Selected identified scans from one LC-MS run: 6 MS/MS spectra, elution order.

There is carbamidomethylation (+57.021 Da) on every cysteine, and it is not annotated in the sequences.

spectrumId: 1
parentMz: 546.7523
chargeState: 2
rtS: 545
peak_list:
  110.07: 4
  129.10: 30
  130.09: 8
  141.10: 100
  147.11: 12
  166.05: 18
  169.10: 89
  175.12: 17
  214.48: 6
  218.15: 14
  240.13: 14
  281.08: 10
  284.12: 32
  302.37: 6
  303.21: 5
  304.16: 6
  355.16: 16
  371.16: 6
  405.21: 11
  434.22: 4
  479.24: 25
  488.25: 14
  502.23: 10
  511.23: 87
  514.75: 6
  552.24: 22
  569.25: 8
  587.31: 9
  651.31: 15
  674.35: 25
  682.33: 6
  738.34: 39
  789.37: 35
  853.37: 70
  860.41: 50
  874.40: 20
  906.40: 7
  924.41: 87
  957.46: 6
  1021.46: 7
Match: APADSVM(ox)TER [0.99]
Peak assignments:
141.10 → a2
169.10 → b2
175.12 → y1
240.13 → b3
284.12 → int. PAD
304.16 → y2
355.16 → b4
371.16 → int. PADS
405.21 → y3
479.24 → y9-CH4SO²⁺
488.25 → y4-CH4SO
502.23 → y9-H2O²⁺
511.23 → y9²⁺
514.75 → parent-CH4SO²⁺
552.24 → y4
587.31 → y5-CH4SO
651.31 → y5
674.35 → y6-CH4SO
738.34 → y6
789.37 → y7-CH4SO
853.37 → y7
860.41 → y8-CH4SO
906.40 → y8-H2O
924.41 → y8
957.46 → y9-CH4SO
1021.46 → y9

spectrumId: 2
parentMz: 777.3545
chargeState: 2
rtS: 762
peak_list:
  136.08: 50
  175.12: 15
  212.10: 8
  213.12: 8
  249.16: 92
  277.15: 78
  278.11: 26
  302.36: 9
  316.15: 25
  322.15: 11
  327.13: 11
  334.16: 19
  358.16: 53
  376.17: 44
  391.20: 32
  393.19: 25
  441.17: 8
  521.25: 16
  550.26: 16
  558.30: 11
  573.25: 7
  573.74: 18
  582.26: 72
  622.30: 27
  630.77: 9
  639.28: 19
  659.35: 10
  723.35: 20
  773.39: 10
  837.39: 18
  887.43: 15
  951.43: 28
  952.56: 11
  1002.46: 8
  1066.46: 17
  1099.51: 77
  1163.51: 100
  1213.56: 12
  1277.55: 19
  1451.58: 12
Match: LYNPDNNTTQAM(ox)R [0.99]
Peak assignments:
136.08 → Y immonium
175.12 → y1
212.10 → int. NP
249.16 → a2
277.15 → b2
278.11 → int. YN
322.15 → y2
327.13 → int. NPD
391.20 → b3
393.19 → y3
441.17 → int. NPDN
521.25 → y4
550.26 → y10-CH4SO²⁺
558.30 → y5-CH4SO
573.25 → y10-H2O²⁺
573.74 → y10-NH3²⁺
582.26 → y10²⁺
622.30 → y5
630.77 → y11-NH3²⁺
639.28 → y11²⁺
659.35 → y6-CH4SO
723.35 → y6
773.39 → y7-CH4SO
837.39 → y7
887.43 → y8-CH4SO
951.43 → y8
1002.46 → y9-CH4SO
1066.46 → y9
1099.51 → y10-CH4SO
1163.51 → y10
1213.56 → y11-CH4SO
1277.55 → y11

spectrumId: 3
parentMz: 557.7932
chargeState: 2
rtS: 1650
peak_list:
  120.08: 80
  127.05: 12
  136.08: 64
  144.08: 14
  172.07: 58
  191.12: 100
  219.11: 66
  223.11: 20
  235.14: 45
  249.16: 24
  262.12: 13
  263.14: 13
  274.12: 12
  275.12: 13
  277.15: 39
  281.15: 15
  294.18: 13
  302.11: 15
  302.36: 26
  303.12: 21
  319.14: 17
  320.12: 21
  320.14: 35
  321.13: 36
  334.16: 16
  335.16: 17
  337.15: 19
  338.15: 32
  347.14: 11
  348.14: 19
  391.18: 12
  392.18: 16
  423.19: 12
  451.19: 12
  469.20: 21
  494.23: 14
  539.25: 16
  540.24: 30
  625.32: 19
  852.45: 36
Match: VYNLTTEFK [0.90]
Peak assignments:
120.08 → F immonium
136.08 → Y immonium
235.14 → a2
263.14 → b2
277.15 → y2-NH3
294.18 → y2
625.32 → y5
852.45 → y7

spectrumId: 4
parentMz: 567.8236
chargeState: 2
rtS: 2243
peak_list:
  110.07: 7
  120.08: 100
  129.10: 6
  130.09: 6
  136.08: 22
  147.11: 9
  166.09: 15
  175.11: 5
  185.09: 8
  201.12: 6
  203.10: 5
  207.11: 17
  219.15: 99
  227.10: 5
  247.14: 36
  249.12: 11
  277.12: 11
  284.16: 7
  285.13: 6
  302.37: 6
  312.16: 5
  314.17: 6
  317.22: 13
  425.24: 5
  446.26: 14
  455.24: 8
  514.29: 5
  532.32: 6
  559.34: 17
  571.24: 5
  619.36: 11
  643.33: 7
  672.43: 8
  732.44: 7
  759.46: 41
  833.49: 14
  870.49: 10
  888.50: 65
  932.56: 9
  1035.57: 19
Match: VFESLIEAVK [0.99]
Peak assignments:
120.08 → F immonium
129.10 → y1-H2O
130.09 → y1-NH3
147.11 → y1
201.12 → int. SL
219.15 → a2
247.14 → b2
249.12 → int. FE-CO
277.12 → int. FE
314.17 → int. IEA
317.22 → y3
446.26 → y4
559.34 → y5
672.43 → y6
759.46 → y7
870.49 → y8-H2O
888.50 → y8
1035.57 → y9

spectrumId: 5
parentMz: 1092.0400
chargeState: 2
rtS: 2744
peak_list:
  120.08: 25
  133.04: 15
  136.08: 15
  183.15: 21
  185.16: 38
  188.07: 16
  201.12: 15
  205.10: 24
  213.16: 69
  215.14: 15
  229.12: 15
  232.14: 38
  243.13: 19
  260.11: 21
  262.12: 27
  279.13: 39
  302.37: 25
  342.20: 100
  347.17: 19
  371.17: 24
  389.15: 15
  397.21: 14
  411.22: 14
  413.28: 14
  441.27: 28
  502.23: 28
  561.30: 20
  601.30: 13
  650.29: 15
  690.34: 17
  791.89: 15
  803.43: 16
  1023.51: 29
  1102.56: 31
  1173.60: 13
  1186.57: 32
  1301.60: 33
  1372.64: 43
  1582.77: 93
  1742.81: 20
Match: VLEVCPIADYGYIETIDGR [0.99]
Peak assignments:
133.04 → C(cam) immonium
136.08 → Y immonium
185.16 → a2
201.12 → int. EV-CO
213.16 → b2
215.14 → int. TI
229.12 → int. EV
232.14 → y2
243.13 → int. LE
260.11 → int. VC
342.20 → b3
347.17 → y3
371.17 → int. CPI
389.15 → int. EVC
397.21 → int. PIAD
413.28 → a4
441.27 → b4
502.23 → int. LEVC
561.30 → y5
601.30 → b5
690.34 → y6
791.89 → y14²⁺
803.43 → y7
1023.51 → y9
1186.57 → y10
1301.60 → y11
1372.64 → y12
1582.77 → y14
1742.81 → y15

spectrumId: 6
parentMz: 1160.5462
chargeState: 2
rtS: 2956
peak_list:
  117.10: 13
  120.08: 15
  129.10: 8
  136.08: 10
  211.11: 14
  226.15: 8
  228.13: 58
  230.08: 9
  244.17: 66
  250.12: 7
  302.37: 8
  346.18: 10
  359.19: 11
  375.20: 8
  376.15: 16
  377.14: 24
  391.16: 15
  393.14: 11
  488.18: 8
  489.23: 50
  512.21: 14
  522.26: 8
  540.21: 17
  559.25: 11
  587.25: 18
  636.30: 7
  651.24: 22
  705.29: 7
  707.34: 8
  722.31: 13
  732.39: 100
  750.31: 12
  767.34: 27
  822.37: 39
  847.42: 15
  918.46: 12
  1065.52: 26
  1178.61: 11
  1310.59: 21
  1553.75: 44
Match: VQFDNYPDYIFADPLYDPK [0.99]
Peak assignments:
120.08 → F immonium
129.10 → y1-H2O
136.08 → Y immonium
211.11 → b2-NH3
226.15 → y2-H2O
228.13 → b2
230.08 → int. DN
244.17 → y2
359.19 → y3
375.20 → b3
376.15 → int. YPD
377.14 → int. FDN
391.16 → int. QFD
393.14 → int. DNY
489.23 → int. PDYI
522.26 → y4
540.21 → int. FDNY
587.25 → b5-NH3
636.30 → int. PDYIF
707.34 → int. PDYIFA
732.39 → y6
750.31 → b6-NH3
767.34 → b6
847.42 → y7
918.46 → y8
1065.52 → y9
1178.61 → y10
1553.75 → y13

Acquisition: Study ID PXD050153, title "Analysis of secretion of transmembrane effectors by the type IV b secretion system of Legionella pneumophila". Origin (species): Legionella pneumophila. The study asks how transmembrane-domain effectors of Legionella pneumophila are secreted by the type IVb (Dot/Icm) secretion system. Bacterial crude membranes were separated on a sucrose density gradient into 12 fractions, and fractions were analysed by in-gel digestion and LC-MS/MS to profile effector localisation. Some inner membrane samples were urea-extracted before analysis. Sucrose gradient membrane fractionation into 12 fractions, optional 8 M urea extraction, SDS-PAGE, in-gel trypsin/chymotrypsin digestion; Easy-nLC 1200 reversed phase 57 or 87 min gradient, Q Exactive HF data-dependent HCD. For digestion, trypsin was used. Peptide fragmentation: HCD.